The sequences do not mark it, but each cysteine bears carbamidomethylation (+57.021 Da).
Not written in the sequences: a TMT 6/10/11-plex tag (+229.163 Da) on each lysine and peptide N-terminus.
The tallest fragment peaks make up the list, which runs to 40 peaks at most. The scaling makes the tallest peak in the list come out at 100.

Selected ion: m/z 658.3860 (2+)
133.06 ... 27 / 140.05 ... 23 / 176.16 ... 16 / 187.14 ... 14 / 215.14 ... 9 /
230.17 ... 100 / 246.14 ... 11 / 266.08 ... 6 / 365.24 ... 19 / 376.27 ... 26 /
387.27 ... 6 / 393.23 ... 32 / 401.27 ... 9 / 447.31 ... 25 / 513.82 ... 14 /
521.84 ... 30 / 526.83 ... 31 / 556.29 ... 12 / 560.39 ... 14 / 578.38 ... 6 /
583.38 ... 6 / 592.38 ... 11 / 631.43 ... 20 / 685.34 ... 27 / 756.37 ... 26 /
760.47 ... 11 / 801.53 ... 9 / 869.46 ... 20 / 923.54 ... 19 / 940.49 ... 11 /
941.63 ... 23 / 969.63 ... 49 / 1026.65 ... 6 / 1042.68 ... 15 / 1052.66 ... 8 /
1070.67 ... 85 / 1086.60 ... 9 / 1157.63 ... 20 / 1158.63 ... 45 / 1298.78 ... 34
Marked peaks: 376.27 -> y1, 447.31 -> y2, 560.39 -> y3, 631.43 -> y4, 760.47 -> y5, 923.54 -> y6, 393.23 -> b1, 556.29 -> b2, 685.34 -> b3, 756.37 -> b4, 869.46 -> b5, 940.49 -> b6, 365.24 -> a1, 230.17 -> tag ion
Peptide: YYEALAK (secure)
Mods: only the fixed ones
Error: -1.1 ppm
Matched intensity: 41%
Backbone bonds with an ion: 6 of 6
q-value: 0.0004
Species: Nematostella vectensis
Precursor neutral mass: 1314.757 Da

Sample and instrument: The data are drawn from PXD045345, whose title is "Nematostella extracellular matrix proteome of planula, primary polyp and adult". Species sampled: Nematostella vectensis. Conditions of this sample: material: decellularized mesoglea (extracellular matrix). The digesting enzyme was trypsin. Acquisition instrument: Q Exactive.